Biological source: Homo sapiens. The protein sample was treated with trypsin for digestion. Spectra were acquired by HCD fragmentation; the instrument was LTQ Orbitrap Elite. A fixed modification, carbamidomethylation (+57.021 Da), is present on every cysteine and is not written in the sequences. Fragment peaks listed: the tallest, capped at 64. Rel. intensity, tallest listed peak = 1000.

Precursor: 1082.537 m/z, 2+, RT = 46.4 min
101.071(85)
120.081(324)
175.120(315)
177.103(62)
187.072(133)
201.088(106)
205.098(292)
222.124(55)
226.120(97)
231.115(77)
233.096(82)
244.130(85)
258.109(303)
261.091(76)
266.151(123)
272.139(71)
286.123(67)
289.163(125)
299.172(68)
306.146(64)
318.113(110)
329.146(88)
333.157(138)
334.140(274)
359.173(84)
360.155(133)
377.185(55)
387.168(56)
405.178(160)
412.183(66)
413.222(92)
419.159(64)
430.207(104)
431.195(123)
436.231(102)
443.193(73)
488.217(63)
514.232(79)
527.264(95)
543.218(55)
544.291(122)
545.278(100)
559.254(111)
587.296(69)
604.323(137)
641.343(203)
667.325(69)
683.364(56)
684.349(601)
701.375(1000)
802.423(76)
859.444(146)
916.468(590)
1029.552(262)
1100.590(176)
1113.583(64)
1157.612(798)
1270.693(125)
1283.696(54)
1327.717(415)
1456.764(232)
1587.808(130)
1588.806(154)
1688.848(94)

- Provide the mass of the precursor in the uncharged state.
  2163.059 Da, from (m/z − 1.00728) × 2.

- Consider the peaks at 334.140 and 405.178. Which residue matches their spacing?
  The gap amounts to 71.038; the matching residue is alanine (A) at residue mass 71.037.

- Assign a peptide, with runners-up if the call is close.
  1) FGQ(deam)AATMEGIGAIGGTPPAFNR, 0.98

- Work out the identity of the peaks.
  120.081 = Imm-F | 175.120 = y1 | 177.103 = a2 | 187.072 = internal-GQ(deam) | 201.088 = internal-Q(deam)A | 205.098 = b2 | 226.120 = internal-AAT-H2O | 233.096 = internal-TM | 244.130 = internal-AAT | 258.109 = internal-GQ(deam)A | 261.091 = internal-ME | 266.151 = internal-PPA | 272.139 = y2-NH3 | 289.163 = y2 | 299.172 = internal-GIGA | 306.146 = a3 | 318.113 = internal-MEG | 329.146 = internal-GQ(deam)AA | 333.157 = internal-AFN | 334.140 = b3 | 377.185 = a4 | 387.168 = b4-H2O | 405.178 = b4 | 413.222 = internal-PPAF | 419.159 = internal-TMEG | 430.207 = internal-PAFN | 431.195 = internal-MEGI | 436.231 = y3 | 527.264 = internal-PPAFN | 559.254 = b6-H2O | 587.296 = y5-NH3 | 604.323 = y5 | 684.349 = y6-NH3 | 701.375 = y6 | 802.423 = y7 | 859.444 = y8 | 916.468 = y9 | 1029.552 = y10 | 1100.590 = y11 | 1157.612 = y12 | 1270.693 = y13 | 1327.717 = y14 | 1456.764 = y15 | 1587.808 = y16 | 1588.806 = y16 iso1 | 1688.848 = y17

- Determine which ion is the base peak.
  m/z 701.375 is assigned as y6, that is, the last 6 residues (PPAFNR), charge 1+.